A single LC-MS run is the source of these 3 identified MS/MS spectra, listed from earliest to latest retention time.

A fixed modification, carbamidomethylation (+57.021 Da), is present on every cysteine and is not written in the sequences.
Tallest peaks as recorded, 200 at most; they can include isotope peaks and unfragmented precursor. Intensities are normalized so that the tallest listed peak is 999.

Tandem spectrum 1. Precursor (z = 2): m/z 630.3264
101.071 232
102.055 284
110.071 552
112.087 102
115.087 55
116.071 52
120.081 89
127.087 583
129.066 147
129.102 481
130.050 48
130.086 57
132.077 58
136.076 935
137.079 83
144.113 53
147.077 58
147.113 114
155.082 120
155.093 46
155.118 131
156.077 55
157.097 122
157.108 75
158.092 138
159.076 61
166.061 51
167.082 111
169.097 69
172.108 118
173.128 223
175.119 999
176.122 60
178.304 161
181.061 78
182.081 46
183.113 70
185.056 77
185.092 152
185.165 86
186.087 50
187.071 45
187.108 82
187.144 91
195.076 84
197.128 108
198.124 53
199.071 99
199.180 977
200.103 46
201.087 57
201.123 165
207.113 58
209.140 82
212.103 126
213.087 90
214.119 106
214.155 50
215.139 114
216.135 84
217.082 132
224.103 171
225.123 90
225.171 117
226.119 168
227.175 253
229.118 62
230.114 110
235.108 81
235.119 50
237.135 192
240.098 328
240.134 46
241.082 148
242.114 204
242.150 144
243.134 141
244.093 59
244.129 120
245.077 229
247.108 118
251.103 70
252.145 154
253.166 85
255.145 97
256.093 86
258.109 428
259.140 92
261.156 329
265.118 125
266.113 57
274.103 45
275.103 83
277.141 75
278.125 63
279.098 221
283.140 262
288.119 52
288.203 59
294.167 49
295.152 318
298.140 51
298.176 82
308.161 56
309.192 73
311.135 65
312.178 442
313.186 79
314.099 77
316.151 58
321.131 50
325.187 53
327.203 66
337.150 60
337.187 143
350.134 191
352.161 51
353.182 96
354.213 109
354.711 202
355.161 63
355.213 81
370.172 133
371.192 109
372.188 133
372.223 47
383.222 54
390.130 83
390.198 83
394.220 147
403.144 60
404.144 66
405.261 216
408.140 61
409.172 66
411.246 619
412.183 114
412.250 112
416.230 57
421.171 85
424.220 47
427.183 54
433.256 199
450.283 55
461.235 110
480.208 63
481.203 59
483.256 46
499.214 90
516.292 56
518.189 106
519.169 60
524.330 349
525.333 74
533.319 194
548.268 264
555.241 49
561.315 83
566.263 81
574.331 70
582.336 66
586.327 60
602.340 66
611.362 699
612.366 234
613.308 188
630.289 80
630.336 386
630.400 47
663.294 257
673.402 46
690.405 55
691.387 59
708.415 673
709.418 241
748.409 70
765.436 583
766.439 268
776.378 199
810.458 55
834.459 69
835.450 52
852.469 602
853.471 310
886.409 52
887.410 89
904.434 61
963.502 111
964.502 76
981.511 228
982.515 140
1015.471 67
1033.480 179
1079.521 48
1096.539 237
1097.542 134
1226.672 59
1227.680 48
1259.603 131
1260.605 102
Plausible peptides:
1) LIEQLDSAENK, probability 0.90
Molecular formula: C53H90N14O21 | Neutral mass: 1258.638 Da
Assigned peaks: 199.180 is a2 | 129.102 is y1-H2O | 261.156 is y2 | 102.055 is E immonium | 548.268 is y5 | 663.294 is y6 | 227.175 is b2 | 101.071 is Q immonium | 776.378 is y7 | 1033.480 is y9 | 372.188 is y3-H2O | 244.129 is y2-NH3 | 147.113 is y1 | 461.235 is y4 | 887.410 is y8-NH3 | 390.198 is y3 | 1015.471 is y9-H2O | 904.434 is y8 | 130.086 is y1-NH3

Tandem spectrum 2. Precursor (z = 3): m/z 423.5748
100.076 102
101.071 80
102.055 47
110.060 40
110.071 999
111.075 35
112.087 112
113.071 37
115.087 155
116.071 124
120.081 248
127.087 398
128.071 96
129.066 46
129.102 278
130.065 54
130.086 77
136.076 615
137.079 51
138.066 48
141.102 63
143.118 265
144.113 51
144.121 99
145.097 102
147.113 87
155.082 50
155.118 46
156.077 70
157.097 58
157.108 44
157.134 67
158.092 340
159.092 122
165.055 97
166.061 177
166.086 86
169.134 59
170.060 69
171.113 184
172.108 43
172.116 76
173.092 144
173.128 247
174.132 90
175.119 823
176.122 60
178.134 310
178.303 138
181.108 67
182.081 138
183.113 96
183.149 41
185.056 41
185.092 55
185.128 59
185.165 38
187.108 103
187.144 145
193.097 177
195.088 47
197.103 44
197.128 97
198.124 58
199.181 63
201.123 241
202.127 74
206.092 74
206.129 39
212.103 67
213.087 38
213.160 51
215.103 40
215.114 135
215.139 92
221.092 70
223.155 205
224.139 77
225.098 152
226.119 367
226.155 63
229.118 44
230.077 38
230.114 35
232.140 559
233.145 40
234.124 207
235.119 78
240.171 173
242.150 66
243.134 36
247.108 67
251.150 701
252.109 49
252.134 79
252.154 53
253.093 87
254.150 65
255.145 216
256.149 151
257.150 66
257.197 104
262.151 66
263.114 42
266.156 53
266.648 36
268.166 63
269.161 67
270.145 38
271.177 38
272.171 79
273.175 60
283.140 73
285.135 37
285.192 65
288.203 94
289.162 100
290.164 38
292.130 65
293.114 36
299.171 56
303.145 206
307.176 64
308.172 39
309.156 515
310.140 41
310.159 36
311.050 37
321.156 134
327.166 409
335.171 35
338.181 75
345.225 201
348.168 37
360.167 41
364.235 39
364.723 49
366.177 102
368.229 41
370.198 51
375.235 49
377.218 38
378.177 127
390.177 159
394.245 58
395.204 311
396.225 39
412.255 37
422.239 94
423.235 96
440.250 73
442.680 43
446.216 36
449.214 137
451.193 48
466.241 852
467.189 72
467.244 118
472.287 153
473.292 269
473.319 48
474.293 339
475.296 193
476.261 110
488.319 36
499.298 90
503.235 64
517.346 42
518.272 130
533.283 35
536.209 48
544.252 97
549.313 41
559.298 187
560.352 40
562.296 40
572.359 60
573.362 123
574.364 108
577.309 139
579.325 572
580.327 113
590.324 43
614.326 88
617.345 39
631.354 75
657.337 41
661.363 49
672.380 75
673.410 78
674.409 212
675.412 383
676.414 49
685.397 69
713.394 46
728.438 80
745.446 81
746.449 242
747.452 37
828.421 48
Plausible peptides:
1) LHPQTIIAGYR, probability 0.99
Molecular formula: C58H93N17O15 | Neutral mass: 1267.703 Da
Assigned peaks: 110.071 is H immonium | 466.241 is y4 | 175.119 is y1 | 251.150 is b2 | 136.076 is Y immonium | 579.325 is y5 | 309.156 is internal-PQT-H2O | 327.166 is internal-PQT | 158.092 is y1-NH3 | 395.204 is y3 | 223.155 is a2 | 559.298 is b5-H2O | 577.309 is b5 | 449.214 is y4-NH3 | 321.156 is y2-NH3 | 378.177 is y3-NH3 | 467.244 is y4 isotope | 580.327 is y5 isotope | 112.087 is R-NH3 immonium | 476.261 is b4 | 289.162 is b5++ | 101.071 is Q immonium | 338.181 is y2 | 672.380 is b6-H2O | 440.250 is internal-PQTI | 242.150 is internal-IAG | 292.130 is internal-AGY | 176.122 is y1 isotope | 252.154 is b2 isotope | 137.079 is Y immonium isotope | 157.108 is y1-H2O | 549.313 is a5 | 562.296 is y5-NH3 | 310.159 is internal-PQT-H2O isotope | 111.075 is H immonium isotope

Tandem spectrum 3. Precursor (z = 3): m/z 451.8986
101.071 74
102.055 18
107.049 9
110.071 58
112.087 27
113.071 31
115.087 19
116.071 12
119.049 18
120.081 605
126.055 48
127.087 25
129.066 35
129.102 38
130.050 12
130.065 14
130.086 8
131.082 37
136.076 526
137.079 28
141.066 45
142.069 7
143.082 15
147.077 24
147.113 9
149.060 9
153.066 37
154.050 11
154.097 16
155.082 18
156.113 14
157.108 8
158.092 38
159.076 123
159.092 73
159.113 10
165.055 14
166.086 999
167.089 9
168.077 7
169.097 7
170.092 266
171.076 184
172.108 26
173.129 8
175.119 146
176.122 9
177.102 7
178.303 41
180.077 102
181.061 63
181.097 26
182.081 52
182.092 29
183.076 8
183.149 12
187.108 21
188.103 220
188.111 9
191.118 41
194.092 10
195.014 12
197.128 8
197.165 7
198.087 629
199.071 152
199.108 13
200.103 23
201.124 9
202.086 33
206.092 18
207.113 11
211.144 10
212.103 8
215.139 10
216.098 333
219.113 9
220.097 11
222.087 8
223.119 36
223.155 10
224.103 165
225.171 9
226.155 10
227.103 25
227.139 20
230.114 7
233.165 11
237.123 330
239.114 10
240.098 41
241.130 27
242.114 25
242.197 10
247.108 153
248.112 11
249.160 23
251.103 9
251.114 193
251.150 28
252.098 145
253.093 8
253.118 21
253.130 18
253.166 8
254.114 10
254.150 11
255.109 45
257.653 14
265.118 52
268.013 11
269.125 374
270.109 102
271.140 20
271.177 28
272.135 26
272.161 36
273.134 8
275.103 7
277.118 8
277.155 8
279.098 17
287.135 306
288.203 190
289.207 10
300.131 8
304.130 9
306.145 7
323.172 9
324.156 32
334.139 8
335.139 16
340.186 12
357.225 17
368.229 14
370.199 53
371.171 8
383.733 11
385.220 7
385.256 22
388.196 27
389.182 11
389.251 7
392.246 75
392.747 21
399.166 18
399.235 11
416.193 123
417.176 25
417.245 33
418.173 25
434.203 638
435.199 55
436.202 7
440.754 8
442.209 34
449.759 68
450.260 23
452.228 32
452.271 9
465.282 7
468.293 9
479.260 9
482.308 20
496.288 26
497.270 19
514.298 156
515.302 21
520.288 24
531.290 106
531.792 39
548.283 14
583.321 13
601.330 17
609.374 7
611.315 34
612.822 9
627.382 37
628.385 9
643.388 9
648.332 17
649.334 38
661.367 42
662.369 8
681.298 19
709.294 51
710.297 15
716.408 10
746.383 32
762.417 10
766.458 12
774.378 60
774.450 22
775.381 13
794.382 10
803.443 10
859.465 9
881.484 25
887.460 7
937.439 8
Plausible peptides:
1) EYYDRLPELR, probability 0.85
2) EYYDRIPELR, probability 0.15
The I/L forms fit the peaks equally well.
Molecular formula: C61H92N16O19 | Neutral mass: 1352.674 Da
Assigned peaks (top candidate): 136.076 is Y immonium | 288.203 is y2 | 514.298 is y4 | 175.119 is y1 | 531.290 is y8++ | 392.246 is y6++ | 449.759 is y7++ | 265.118 is a2 | 709.294 is b5-H2O | 531.792 is y8++ isotope | 158.092 is y1-NH3 | 627.382 is y5 | 417.245 is y3 | 271.177 is y2-NH3 | 137.079 is Y immonium isotope | 112.087 is R-NH3 immonium | 496.288 is y4-H2O | 881.484 is y7-NH3 | 450.260 is y7++ isotope | 392.747 is y6++ isotope | 515.302 is y4 isotope | 497.270 is y4-NH3 | 102.055 is a1 | 710.297 is b5-H2O isotope | 257.653 is y4++ | 766.458 is y6-NH3 | 383.733 is y6-NH3++ | 399.235 is y3-H2O | 289.207 is y2 isotope | 612.822 is y9++ | 176.122 is y1 isotope | 628.385 is y5 isotope | 157.108 is y1-H2O | 440.754 is y7-H2O++ | 937.439 is b7 | 275.103 is b2-H2O | 609.374 is y5-H2O

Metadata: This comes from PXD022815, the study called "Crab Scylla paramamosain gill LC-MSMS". organism=Scylla paramamosain. The sample was digested using trypsin. MS instrument: Orbitrap Fusion Lumos | fragmentation: HCD.